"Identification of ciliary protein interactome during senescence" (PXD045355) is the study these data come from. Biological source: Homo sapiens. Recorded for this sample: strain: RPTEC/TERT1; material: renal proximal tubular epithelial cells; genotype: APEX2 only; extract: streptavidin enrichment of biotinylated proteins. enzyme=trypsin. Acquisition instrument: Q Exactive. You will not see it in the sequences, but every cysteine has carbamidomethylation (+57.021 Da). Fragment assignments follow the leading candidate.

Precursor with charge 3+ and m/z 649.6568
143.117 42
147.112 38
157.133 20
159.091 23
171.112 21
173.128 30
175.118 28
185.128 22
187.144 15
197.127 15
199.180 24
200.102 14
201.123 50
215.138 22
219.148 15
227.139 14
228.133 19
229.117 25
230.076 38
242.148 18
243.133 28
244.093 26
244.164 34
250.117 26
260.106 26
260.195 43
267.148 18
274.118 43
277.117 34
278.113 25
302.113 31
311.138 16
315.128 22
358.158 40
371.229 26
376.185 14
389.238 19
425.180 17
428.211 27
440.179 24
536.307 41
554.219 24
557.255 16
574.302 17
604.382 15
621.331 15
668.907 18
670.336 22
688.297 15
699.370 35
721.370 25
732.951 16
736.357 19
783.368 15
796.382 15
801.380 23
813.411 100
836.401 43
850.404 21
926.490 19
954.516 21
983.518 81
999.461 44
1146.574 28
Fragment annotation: 147.112 (y1 +K), 260.195 (y2 +I), 389.238 (y3 +E), 536.307 (y4 +F), 699.370 (y5 +Y), 813.411 (y6 +N), 926.490 (y7 +I), 983.518 (y8 +G), 1146.574 (y9 +Y), 185.128 (b2 +IA), 428.211 (b4 +QD), 670.336 (b6 +LE), 801.380 (b7 +M), 371.229 (y3-H2O), 796.382 (y6-NH3), 783.368 (b7-H2O), 157.133 (a2), 315.128 (AQD internal), 358.158 (DLE internal), 425.180 (NYF internal), 440.179 (YFE internal), 554.219 (NYFE internal)
Candidates:
1) IAQDLEMYGINYFEIK (confident, 99%)
Molecular formula: C90H135N19O27S
Mass error: -0.5 ppm
Matched intensity: 41%
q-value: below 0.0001
Protein match: Ezrin (EZR, P15311)
Residues: 194-209
Protein's organism: Homo sapiens
Precursor neutral mass: 1945.949 Da
Order not fixed by the main ion series: I1-A2, Q3-D4, L5-E6